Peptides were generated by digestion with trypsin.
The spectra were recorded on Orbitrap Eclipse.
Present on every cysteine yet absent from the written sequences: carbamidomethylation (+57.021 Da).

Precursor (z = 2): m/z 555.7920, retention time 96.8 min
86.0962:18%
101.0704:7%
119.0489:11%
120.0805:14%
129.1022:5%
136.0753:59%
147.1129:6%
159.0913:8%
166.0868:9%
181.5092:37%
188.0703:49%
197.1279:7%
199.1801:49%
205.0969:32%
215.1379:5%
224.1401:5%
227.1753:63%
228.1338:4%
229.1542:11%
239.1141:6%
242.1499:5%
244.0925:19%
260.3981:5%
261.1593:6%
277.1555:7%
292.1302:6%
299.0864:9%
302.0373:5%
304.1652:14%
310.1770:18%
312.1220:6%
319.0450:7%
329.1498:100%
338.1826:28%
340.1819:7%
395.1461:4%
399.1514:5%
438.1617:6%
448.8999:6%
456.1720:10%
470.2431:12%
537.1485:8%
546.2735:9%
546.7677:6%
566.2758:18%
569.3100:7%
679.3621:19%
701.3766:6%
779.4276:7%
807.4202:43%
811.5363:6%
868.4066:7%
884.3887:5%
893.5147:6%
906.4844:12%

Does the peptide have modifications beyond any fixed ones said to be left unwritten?
None.

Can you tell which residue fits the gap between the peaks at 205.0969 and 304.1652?
That is a gap of 99.0683, so it matches valine (V) (residue mass 99.0684).

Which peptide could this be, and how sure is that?
THVPMLQVW
P(correct): 0.99

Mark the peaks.
86.0962 [L/I immonium], 101.0704 [Q immonium], 159.0913 [W immonium], 205.0969 [y(1)], 239.1141 [b(2)], 304.1652 [y(2)], 338.1826 [b(3)], 340.1819 [b(6)²⁺], 470.2431 [internal-PMLQ], 566.2758 [b(5)], 569.3100 [internal-PMLQV], 679.3621 [b(6)], 779.4276 [a(7)], 807.4202 [b(7)], 906.4844 [b(8)]

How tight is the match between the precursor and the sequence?
The calculated m/z comes out at 555.7919, for an error of +0.2 ppm.